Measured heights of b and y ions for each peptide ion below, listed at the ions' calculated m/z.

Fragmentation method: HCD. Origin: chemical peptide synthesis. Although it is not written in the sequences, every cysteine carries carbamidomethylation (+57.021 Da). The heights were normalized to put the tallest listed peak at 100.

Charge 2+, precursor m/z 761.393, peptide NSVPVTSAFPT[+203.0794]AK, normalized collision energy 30
301.15 100 b3, 1221.64 63 y10, 202.08 55 b2, 619.33 16 y4,
1025.52 11 y8, 766.40 6 y5, 903.46 5 b9, 924.47 5 y7,
218.15 3 y2, 611.32 3 y10++, 837.44 3 y6, 147.11 2 y1,
756.39 2 b8, 1124.58 2 y9, 598.32 1 b6

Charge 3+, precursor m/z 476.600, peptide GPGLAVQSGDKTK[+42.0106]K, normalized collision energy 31
637.36 100 y12++, 552.31 88 y10++, 805.44 85 y7, 516.79 54 y9++,
155.08 52 b2, 212.10 52 b3, 933.50 40 y8, 467.25 33 y8++,
718.41 29 y6, 608.85 20 y11++, 546.36 16 y4, 418.27 14 y3,
403.22 13 y7++, 147.11 12 y1, 1032.57 12 y9, 317.22 11 y2,
325.19 10 b4, 1103.61 7 y10, 396.22 6 b5, 661.39 6 y5,
495.29 5 b6, 359.71 3 y6++, 273.68 2 y4++

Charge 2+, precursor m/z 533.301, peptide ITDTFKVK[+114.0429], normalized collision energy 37
488.32 100 y3, 360.22 95 y2, 261.16 66 y1, 851.46 59 y6,
952.51 52 y7, 635.39 50 y4, 736.44 50 y5, 215.14 48 b2,
431.21 5 b4, 330.17 4 b3, 805.45 3 b7, 368.72 2 y5++,
403.23 2 b7++, 578.28 2 b5

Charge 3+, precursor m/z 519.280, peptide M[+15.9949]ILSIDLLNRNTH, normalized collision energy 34
156.08 100 y1, 591.81 92 y10++, 648.36 81 y11++, 491.76 65 y8++,
982.51 63 y8, 641.31 61 y5, 754.40 51 y6, 261.13 44 b2,
434.24 42 y7++, 548.30 33 y9++, 867.48 28 y7, 374.21 25 b3,
377.70 16 y6++, 1095.59 16 y9, 1182.62 14 y10, 257.12 13 y2

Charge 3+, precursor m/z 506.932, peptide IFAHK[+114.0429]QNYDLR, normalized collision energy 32
288.20 100 y2, 703.35 55 y10++, 594.30 41 y8++, 629.82 35 y9++,
1050.53 35 y7, 808.39 24 y6, 680.34 21 y5, 566.29 17 y4,
175.12 13 y1, 403.23 12 y3, 261.16 8 b2, 525.77 4 y7++,
469.26 3 b4, 1187.59 3 y8

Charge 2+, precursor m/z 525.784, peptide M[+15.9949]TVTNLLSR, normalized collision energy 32
703.41 100 y6, 802.48 53 y7, 249.09 37 b2, 602.36 28 y5,
375.24 21 y3, 262.15 18 y2, 348.16 15 b3, 488.32 14 y4,
903.53 14 y8, 175.12 10 y1, 352.21 2 y6++, 676.33 2 b6,
449.21 1 b4